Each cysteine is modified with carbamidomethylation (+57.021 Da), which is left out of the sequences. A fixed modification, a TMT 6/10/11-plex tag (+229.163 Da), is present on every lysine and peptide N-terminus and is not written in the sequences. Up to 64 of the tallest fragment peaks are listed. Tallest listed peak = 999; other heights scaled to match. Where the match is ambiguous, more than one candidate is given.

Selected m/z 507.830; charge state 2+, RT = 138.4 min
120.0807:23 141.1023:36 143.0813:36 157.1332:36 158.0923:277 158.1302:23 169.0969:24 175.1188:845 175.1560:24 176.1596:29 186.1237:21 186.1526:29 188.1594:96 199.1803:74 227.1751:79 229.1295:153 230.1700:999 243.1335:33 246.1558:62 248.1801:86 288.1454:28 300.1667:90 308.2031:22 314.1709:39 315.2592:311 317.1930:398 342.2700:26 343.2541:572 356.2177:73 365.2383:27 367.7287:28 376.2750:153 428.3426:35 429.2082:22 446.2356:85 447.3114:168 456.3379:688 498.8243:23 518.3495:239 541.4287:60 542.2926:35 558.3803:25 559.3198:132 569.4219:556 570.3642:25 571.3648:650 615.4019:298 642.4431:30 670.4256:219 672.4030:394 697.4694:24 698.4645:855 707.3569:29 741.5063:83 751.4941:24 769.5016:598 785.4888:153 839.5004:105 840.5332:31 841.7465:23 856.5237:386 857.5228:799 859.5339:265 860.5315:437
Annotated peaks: 230.1700 tag ion; 698.4645 b4; 175.1188 y1; 456.3379 b2; 769.5016 b5; 343.2541 b1; 569.4219 b3; 317.1930 y3; 672.4030 y6; 315.2592 a1; 158.0923 y1-NH3; 229.1295 y2-NH3; 559.3198 y5; 300.1667 y3-NH3; 446.2356 y4; 741.5063 a5; 227.1751 LL internal; 199.1803 LL-CO internal; 356.2177 LLE internal; 246.1558 y2; 541.4287 a3; 314.1709 LEA internal; 143.0813 AA internal; 428.3426 a2; 542.2926 y5-NH3; 243.1335 LE internal; 840.5332 b6; 751.4941 b5-H2O; 498.8243 prec-H2O²⁺; 429.2082 y4-NH3
Candidate: ILLEAAR [low]; alternatively ILIEAAR [very low]
The I/L forms fit the peaks equally well.

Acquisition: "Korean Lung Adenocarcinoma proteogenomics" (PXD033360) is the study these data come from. Sample species: Homo sapiens. Recorded for this sample: material: lung tissue; clinical group: never-smoker lung adenocarcinoma without EGFR or ALK alteration; extract: tryptic peptides, high-pH reversed-phase fraction, global proteome; fraction: 18. Peptides were produced with trypsin as the protease. Acquired on Q Exactive with HCD.